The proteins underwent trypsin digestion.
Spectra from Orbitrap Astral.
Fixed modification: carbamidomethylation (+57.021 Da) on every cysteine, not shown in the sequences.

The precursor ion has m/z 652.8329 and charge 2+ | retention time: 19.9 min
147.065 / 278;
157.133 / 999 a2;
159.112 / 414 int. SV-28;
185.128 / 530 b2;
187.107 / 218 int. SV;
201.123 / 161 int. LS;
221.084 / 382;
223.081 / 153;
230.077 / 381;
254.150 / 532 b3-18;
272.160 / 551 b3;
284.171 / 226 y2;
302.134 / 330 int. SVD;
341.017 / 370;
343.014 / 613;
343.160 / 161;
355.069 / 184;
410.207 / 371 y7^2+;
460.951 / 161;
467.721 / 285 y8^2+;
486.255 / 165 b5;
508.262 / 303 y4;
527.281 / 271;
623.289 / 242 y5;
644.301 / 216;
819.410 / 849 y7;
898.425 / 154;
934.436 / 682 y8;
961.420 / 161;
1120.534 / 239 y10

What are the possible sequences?
ALSVDPVDSHHK
Certainty: secure
Runners-up: -

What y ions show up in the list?
y2, y4, y5, y7, y8 and y10.

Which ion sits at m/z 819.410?
m/z 819.410 = y7; the last 7 residues (PVDSHHK), charge 1+.

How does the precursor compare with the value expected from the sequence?
The computed m/z is 652.8333; the error is therefore -0.6 ppm.